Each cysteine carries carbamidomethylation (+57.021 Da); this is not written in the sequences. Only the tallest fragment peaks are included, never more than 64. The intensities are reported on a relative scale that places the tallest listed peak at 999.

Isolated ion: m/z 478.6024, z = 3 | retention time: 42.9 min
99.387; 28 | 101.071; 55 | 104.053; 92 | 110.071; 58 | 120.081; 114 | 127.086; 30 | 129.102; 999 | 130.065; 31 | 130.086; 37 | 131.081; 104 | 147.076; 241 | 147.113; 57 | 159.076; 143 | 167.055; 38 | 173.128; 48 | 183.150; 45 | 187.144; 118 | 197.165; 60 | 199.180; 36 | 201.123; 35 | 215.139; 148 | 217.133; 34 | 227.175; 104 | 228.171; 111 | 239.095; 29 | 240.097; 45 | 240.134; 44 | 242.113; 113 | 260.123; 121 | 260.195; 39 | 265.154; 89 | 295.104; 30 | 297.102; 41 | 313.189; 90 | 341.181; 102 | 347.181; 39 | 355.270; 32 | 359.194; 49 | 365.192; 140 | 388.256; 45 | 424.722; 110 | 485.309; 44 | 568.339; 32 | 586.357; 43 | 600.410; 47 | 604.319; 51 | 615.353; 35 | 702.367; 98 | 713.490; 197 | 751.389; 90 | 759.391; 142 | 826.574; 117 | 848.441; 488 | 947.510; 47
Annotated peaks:
y2	147.076
y6	604.319
y7	751.389
y8	848.441
y8^2	424.722
y9	947.510
b2	159.076
b3	260.123
b4	359.194
b6	586.357
b3-H2O	242.113
b4-H2O	341.181
b6-H2O	568.339
a2	131.081
PFRFPG internal	702.367
Imm-F	120.081
Suggested sequence: TGTVKVPFRFPGGA
Confidence in the match: 0.99
PTMs: none
Calculated mass: 1432.7827 Da
Precursor error: +1.9 ppm
Share of listed intensity explained: 36%
Backbone bonds with an ion: 8 of 13
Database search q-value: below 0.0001
Order not shown by the fragments: T1-G2, R9-G12, G13-A14

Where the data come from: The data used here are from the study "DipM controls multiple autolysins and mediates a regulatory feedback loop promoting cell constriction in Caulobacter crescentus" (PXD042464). Species: Caulobacter vibrioides. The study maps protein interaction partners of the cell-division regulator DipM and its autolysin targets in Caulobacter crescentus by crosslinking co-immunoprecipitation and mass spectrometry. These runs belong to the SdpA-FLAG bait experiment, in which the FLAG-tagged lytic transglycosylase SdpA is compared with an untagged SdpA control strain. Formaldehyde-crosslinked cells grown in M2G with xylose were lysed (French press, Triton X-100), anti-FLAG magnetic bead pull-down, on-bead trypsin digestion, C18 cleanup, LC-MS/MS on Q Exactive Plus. Experimental condition: strain: NA1000 derivative; material: cells; extract: anti-FLAG co-immunoprecipitation after formaldehyde crosslinking. Proteins were digested with trypsin. Recorded with HCD fragmentation (instrument: Q Exactive Plus).